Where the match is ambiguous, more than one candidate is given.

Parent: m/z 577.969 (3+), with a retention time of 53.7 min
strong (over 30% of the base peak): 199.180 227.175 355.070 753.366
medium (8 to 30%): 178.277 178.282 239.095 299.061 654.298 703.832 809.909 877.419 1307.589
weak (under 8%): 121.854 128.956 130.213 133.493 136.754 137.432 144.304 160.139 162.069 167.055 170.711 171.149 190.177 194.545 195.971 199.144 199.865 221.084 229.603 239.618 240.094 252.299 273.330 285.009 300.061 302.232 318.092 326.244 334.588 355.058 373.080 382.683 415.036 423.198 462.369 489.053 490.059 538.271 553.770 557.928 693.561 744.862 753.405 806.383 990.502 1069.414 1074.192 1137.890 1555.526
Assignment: IIVVSDDIAQDEMRK (prob. 0.99)
Modifications: none | Chemical formula: C73H126N20O26S | Monoisotopic mass: 1730.8873 Da | Backbone bonds with an ion: 7 of 14 | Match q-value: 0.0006 | Protein: PTS system fructose-specific EIIB component (levE, P26380) | Position in protein: 31-45 | Species: Bacillus subtilis | Order taken from the database: S5-D7, Q10-K15
Matched peaks:
* 171.149 = internal VV-CO
* 199.144 = internal VV
* 199.180 = a2
* 227.175 = b2
* 318.092 = internal SDD
* 326.244 = b3
* 654.298 = y11^2
* 703.832 = y12^2
* 753.366 = y13^2
* 806.383 = y6
* 809.909 = y14^2
* 877.419 = y7
* 990.502 = y8
* 1307.589 = y11

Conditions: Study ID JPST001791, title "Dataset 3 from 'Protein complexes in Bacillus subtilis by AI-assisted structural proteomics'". The sample was obtained from Bacillus subtilis subsp. subtilis str. 168. Recorded for this sample: strain: 168; material: cells, soluble proteome; treatment: in-cell crosslinking with DSSO; extract: crosslinked peptides enriched by cation exchange and size exclusion chromatography. Proteolysis: trypsin. Instrument of acquisition: Orbitrap Fusion Lumos.